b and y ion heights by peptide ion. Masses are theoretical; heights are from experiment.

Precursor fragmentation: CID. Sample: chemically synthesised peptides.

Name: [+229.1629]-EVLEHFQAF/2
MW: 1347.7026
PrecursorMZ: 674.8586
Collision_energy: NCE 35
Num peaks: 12
365.18 2 y(3)
419.24 20 b(5)^2
458.28 1 b(2)
492.77 18 b(6)^2
512.25 2 y(4)
556.80 100 b(7)^2
571.37 4 b(3)
592.32 75 b(8)^2
649.31 5 y(5)
700.41 13 b(4)
837.47 19 b(5)
984.54 15 b(6)

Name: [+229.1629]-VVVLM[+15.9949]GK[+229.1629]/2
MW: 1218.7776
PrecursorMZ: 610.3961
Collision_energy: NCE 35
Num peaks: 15
329.24 94 b(1)
347.21 2 y(4)^2
376.28 24 y(1)
396.75 1 y(5)^2
428.31 95 b(2)
433.30 60 y(2)
446.28 3 y(6)^2
527.38 100 b(3)
580.33 61 y(3)
640.46 77 b(4)
693.42 49 y(4)
787.49 19 b(5)
792.49 46 y(5)
844.52 17 b(6)
891.55 56 y(6)

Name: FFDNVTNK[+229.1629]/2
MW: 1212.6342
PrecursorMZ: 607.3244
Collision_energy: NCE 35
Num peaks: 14
295.14 5 b(2)
376.28 18 y(1)
410.17 8 b(3)
460.26 3 y(6)^2
490.32 26 y(2)
524.21 9 b(4)
533.79 3 y(7)^2
591.37 100 y(3)
623.28 30 b(5)
690.43 11 y(4)
724.33 8 b(6)
804.48 9 y(5)
838.37 3 b(7)
919.50 12 y(6)

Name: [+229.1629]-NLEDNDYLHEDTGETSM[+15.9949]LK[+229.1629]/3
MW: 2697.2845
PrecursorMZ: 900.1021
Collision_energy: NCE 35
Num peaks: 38
344.21 2 b(1)
376.28 30 y(1)
457.30 5 b(2)
489.36 18 y(2)
505.77 2 y(7)^2
586.34 12 b(3)
636.40 10 y(3)
672.33 50 b(9)^2
678.33 5 y(10)^2
701.37 43 b(4)
723.43 25 y(4)
736.85 73 b(10)^2
746.86 50 y(11)^2
794.36 100 b(11)^2
803.40 10 y(12)^2
815.41 8 b(5)
824.47 32 y(5)
844.88 20 b(12)^2
873.39 70 b(13)^2
884.93 18 y(13)^2
930.44 62 b(6)
937.92 62 b(14)^2
953.52 15 y(6)
988.44 20 b(15)^2
999.47 27 y(15)^2
1010.54 27 y(7)
1031.96 10 b(16)^2
1056.98 2 y(16)^2
1093.50 38 b(7)
1105.47 12 b(17)^2
1111.59 30 y(8)
1162.02 15 b(18)^2
1178.05 8 y(18)^2
1206.58 73 b(8)
1226.61 30 y(9)
1343.64 8 b(9)
1355.66 20 y(10)
1492.72 5 y(11)

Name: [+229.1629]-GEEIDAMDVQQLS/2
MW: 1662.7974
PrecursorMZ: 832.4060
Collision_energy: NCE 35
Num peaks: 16
347.19 4 y(3)
416.23 4 b(2)
475.25 17 y(4)
545.28 17 b(3)
574.32 4 y(5)
658.36 30 b(4)
689.35 22 y(6)
773.39 17 b(5)
820.39 4 y(7)
844.42 22 b(6)
975.47 74 b(7)
1006.45 13 y(9)
1090.49 35 b(8)
1189.56 100 b(9)
1317.62 30 b(10)
1445.68 9 b(11)

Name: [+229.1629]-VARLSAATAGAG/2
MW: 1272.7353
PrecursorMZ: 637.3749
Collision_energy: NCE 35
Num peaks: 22
204.10 1 y(3)
329.24 4 b(1)
376.18 4 y(5)
400.28 4 b(2)
414.27 1 b(6)^2
449.79 5 b(7)^2
473.26 3 y(11)^2
500.31 29 b(8)^2
518.26 18 y(7)
535.83 36 b(9)^2
556.38 14 b(3)
564.34 100 b(10)^2
599.86 94 b(11)^2
605.29 14 y(8)
756.49 4 b(5)
827.53 5 b(6)
874.47 1 y(10)
898.57 6 b(7)
945.51 8 y(11)
999.61 6 b(8)
1070.65 5 b(9)
1127.67 4 b(10)

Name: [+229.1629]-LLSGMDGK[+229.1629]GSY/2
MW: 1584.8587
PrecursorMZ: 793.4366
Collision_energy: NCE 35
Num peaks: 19
343.25 21 b(1)
428.22 3 y(6)^2
456.34 17 b(2)
543.37 12 b(3)
600.39 6 b(4)
622.31 6 y(10)^2
630.87 23 b(8)^2
659.38 11 b(9)^2
683.39 2 y(4)
702.90 32 b(10)^2
731.43 7 b(5)
740.41 100 y(5)
846.46 93 b(6)
855.44 9 y(6)
903.48 2 b(7)
986.48 4 y(7)
1043.50 17 y(8)
1130.53 29 y(9)
1243.62 27 y(10)

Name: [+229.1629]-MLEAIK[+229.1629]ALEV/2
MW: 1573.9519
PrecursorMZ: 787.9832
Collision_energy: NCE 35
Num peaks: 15
361.21 8 b(1)
474.29 6 b(2)
572.86 29 b(6)^2
603.34 16 b(3)
608.38 43 b(7)^2
664.92 68 b(8)^2
674.37 17 b(4)
729.44 100 b(9)^2
901.59 6 y(6)
972.63 12 y(7)
1101.67 7 y(8)
1144.72 1 b(6)
1214.76 9 y(9)
1215.75 5 b(7)
1328.84 1 b(8)

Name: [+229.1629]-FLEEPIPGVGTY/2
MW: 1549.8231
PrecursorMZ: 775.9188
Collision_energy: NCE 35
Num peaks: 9
340.15 2 y(3)
593.29 86 y(6)
619.37 2 b(3)
748.41 4 b(4)
803.43 3 y(8)
932.47 2 y(9)
958.54 100 b(6)
1211.69 7 b(9)
1268.71 1 b(10)

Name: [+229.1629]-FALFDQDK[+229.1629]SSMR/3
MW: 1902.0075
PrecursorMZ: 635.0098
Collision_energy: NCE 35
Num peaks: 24
306.16 1 y(2)
377.24 7 b(1)
393.19 1 y(3)
419.24 54 y(5)^2
448.28 7 b(2)
476.76 3 y(6)^2
480.22 3 y(4)
540.79 100 y(7)^2
561.36 12 b(3)
598.30 4 y(8)^2
671.83 5 y(9)^2
708.43 6 b(4)
712.40 8 b(8)^2
728.38 7 y(10)^2
755.92 7 b(9)^2
763.90 16 y(11)^2
799.43 10 b(10)^2
823.46 54 b(5)
837.48 21 y(5)
864.96 18 b(11)^2
951.51 2 b(6)
952.51 1 y(6)
1066.54 15 b(7)
1080.57 1 y(7)

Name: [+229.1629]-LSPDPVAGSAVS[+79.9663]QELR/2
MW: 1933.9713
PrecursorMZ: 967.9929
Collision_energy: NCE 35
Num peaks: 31
288.20 2 y(2)
343.25 8 b(1)
417.25 1 y(3)
430.29 11 b(2)
513.73 2 y(9)^2
527.34 2 b(3)
545.30 6 y(4)
598.79 1 y(11)^2
642.37 100 b(4)
704.83 1 y(13)^2
712.30 2 y(5)
739.42 2 b(5)
753.35 1 y(14)^2
796.87 2 y(15)^2
811.37 2 y(6)
838.49 7 b(6)
882.41 4 y(7)
909.52 55 b(7)
1026.46 3 y(9)
1053.58 2 b(9)
1097.50 3 y(10)
1124.61 3 b(10)
1196.57 29 y(11)
1223.68 5 b(11)
1293.62 36 y(12)
1390.68 1 b(12)
1408.65 5 y(13)
1505.70 3 y(14)
1592.73 2 y(15)
1647.78 1 b(14)
1760.87 2 b(15)

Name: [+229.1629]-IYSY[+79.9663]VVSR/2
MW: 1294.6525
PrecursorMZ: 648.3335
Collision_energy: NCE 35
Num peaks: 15
230.65 42 y(4)^2
262.15 24 y(2)
343.25 46 b(1)
361.22 6 y(3)
460.29 5 y(4)
477.21 2 y(7)^2
506.32 25 b(2)
593.35 8 b(3)
703.32 5 y(5)
790.35 27 y(6)
836.38 14 b(4)
935.45 55 b(5)
953.41 100 y(7)
1034.52 72 b(6)
1121.55 18 b(7)

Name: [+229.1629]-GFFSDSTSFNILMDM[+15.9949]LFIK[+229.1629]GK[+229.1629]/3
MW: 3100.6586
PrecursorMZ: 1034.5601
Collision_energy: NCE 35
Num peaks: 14
433.30 40 y(2)
434.26 20 b(2)
525.86 20 y(5)^2
655.92 60 y(7)^2
783.39 100 b(5)
790.56 60 y(3)
903.64 40 y(4)
971.47 40 b(7)
1050.71 40 y(5)
1160.15 60 y(16)^2
1319.61 20 b(10)
1334.71 20 y(19)^2
1432.69 40 b(11)
1791.85 20 b(14)

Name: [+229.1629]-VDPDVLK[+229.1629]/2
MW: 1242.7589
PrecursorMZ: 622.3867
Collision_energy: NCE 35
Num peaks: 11
329.24 7 b(1)
376.28 11 y(1)
444.27 100 b(2)
489.36 6 y(2)
588.43 30 y(3)
656.35 25 b(4)
703.46 1 y(4)
755.41 4 b(5)
800.51 98 y(5)
868.50 5 b(6)
915.53 13 y(6)